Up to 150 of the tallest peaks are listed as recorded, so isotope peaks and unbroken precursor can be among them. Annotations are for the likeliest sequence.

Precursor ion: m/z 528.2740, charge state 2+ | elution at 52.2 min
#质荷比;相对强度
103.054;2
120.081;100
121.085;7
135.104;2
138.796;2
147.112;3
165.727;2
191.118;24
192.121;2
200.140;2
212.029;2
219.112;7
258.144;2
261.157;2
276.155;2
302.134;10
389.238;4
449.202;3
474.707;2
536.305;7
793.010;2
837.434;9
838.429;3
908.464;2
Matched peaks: 120.081 immonium F | 121.085 immonium F M+1 | 147.112 y(1) | 191.118 a(2) | 192.121 a(2) M+1 | 219.112 b(2) | 258.144 y(2)-H2O | 261.157 internal FL | 276.155 y(2) | 302.134 internal SDV | 389.238 y(3) | 449.202 internal SDVF | 536.305 y(4) | 837.434 y(7) | 908.464 y(8)
Shortlist:
1. FASDVFLEK [99%]
PTMs: none; Formula: C50H74N10O15; Calculated monoisotopic mass: 1054.5335 Da; Matched intensity: 91%; Backbone bonds with an ion: 6 of 8; Protein's organism: Bacillus amyloliquefaciens; Neutral mass: 1054.533 Da; Residues whose order the peaks leave open: S3-V5

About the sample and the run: The sample derives from Bacillus amyloliquefaciens. Sample conditions: strain: Ba168 (CGMCC 6462); material: culture supernatant proteins; medium: inorganic nitrogen medium (glucose, ammonium sulfate); time: 72 h; extract: ammonium sulfate precipitate, tryptic digest. Digested with trypsin. The spectra were recorded on Q Exactive.